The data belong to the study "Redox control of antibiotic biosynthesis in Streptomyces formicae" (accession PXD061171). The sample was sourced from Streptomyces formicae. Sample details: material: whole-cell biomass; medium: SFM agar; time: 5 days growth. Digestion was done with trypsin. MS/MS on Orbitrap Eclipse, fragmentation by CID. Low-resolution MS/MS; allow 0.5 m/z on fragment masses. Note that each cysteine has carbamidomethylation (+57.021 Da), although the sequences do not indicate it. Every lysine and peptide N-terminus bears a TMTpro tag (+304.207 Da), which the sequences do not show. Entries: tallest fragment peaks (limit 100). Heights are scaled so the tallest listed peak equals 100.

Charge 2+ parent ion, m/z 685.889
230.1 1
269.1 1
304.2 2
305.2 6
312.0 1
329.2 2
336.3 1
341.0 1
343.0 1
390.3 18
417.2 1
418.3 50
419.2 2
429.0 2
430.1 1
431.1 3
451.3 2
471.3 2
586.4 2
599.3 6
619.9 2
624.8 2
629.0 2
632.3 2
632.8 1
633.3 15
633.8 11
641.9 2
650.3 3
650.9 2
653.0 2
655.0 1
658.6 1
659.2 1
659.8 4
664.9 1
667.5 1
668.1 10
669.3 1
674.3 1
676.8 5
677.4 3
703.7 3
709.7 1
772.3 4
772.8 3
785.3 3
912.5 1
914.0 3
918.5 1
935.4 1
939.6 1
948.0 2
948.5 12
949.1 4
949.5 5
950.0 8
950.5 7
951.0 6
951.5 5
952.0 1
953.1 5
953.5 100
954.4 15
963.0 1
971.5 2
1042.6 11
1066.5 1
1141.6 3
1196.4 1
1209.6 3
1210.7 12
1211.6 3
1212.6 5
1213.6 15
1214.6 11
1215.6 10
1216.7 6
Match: IPAGEQAAPGR, 99%
Cleavages seen: 5 of 10; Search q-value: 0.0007; From protein: DNA 3'-5' helicase (KY5_5947c, A0A291QHP7); Order taken from the database: P2-A3, G4-E5, Q6-A7, P9-R11
Peak assignments:
ion	m/z
y(3)	329.2
a(1)	390.3
b(1)	418.3
b(1) isotope	419.2
b(3)	586.4
y(6)	599.3
b(5)	772.3
y(8)	785.3
y(10)	953.5
y(10) isotope	954.4
b(7)	971.5
b(8)	1042.6